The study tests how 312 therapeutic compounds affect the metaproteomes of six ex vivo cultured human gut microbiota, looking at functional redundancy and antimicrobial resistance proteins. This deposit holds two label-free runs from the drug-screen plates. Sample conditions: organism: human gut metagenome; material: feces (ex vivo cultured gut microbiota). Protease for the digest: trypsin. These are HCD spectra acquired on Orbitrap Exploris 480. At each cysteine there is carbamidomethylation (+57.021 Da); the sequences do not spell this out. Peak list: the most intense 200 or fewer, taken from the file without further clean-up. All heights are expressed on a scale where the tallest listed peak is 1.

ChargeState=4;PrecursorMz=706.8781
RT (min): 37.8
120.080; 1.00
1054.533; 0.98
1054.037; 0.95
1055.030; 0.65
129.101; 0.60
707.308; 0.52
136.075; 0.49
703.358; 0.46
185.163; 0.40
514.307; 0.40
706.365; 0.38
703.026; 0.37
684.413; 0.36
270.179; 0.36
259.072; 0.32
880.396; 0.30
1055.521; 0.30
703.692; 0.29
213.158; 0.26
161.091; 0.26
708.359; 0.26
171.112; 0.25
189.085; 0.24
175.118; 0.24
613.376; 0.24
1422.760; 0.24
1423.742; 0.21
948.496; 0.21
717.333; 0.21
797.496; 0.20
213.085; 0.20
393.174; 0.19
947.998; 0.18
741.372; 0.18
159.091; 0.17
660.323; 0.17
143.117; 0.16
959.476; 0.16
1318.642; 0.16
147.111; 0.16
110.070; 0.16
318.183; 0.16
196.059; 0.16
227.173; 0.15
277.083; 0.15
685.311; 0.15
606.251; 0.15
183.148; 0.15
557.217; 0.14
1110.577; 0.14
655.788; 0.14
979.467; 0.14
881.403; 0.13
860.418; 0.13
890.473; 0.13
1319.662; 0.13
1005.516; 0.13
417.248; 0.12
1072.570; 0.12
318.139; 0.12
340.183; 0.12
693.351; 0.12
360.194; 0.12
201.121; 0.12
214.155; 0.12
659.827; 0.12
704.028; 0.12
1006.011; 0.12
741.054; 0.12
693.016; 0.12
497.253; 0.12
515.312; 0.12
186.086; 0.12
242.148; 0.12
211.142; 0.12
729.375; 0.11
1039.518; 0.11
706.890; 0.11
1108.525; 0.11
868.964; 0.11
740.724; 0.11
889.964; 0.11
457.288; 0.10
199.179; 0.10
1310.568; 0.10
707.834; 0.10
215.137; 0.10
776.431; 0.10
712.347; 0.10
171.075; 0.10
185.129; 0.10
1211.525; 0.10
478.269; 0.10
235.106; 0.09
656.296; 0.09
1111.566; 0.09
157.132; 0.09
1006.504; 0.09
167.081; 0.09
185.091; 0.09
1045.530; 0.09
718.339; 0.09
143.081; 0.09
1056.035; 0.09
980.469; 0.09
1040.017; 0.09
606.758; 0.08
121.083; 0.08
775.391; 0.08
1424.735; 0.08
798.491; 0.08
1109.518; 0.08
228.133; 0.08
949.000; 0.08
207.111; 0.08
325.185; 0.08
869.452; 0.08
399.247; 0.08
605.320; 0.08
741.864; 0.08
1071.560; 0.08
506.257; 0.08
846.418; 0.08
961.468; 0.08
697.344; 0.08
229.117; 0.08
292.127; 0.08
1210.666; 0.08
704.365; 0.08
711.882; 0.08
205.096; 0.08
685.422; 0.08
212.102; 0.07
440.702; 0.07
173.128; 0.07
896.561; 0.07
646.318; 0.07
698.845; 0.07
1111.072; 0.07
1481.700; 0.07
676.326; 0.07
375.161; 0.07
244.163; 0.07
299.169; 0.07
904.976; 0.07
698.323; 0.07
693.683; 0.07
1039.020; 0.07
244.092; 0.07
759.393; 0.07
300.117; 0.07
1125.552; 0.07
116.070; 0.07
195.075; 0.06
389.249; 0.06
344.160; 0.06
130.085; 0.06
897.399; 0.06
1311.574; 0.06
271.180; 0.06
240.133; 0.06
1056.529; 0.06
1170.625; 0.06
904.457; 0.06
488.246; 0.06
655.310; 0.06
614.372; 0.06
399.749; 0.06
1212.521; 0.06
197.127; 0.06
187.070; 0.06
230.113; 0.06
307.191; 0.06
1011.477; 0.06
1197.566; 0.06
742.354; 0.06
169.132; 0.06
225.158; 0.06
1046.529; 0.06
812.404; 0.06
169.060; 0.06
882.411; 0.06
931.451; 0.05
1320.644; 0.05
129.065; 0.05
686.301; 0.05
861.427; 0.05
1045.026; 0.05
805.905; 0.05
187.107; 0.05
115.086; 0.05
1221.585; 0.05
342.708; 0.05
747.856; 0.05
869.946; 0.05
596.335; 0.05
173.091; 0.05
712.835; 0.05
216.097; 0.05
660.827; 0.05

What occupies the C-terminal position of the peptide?
Arginine (R)

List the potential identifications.
#1 TSFGIVIPDSAGEKPDQGEVIAVGPGKR | 0.99

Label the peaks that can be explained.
[(175.12, "y1"), (457.29, "y4"), (514.31, "y5"), (613.38, "y6"), (307.19, "y6²⁺"), (684.41, "y7"), (342.71, "y7²⁺"), (797.50, "y8"), (399.25, "y8²⁺"), (896.56, "y9"), (1422.76, "y14"), (711.88, "y14²⁺"), (868.96, "y17²⁺"), (948.00, "y19²⁺"), (1005.52, "y20²⁺"), (1054.04, "y21²⁺"), (703.03, "y21³⁺"), (1110.58, "y22²⁺"), (740.72, "y22³⁺"), (189.09, "b2"), (393.17, "b4"), (506.26, "b5"), (605.32, "b6"), (1045.03, "y21-H2O²⁺"), (1045.53, "y21-NH3²⁺"), (171.08, "b2-H2O"), (318.14, "b3-H2O"), (375.16, "b4-H2O"), (488.25, "b5-H2O"), (161.09, "a2"), (212.10, "int GPG"), (216.10, "int SAG"), (228.13, "int AVG"), (270.18, "int GIV"), (292.13, "int SFG"), (300.12, "int PDS"), (325.19, "int AVGP"), (417.25, "int FGIV"), (557.22, "int PDSAGE"), (120.08, "imm F"), (121.08, "imm F 13C"), (271.18, "int GIV 13C"), (399.75, "y8²⁺ 13C"), (515.31, "y5 13C"), (685.42, "y7 13C"), (703.36, "y21³⁺ 13C"), (703.69, "y21³⁺ 13C2"), (704.03, "y21³⁺ 13C3"), (741.05, "y22³⁺ 13C"), (948.50, "y19²⁺ 13C"), (949.00, "y19²⁺ 13C2"), (1006.01, "y20²⁺ 13C"), (1006.50, "y20²⁺ 13C2"), (1054.53, "y21²⁺ 13C"), (1055.03, "y21²⁺ 13C2"), (1111.07, "y22²⁺ 13C"), (1111.57, "y22²⁺ 13C2")]

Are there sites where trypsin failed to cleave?
1 missed, following K27.

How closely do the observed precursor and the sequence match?
Compared with the calculated m/z (706.8764), the error amounts to +2.3 ppm.

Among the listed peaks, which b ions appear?
b2, b4, b5 and b6.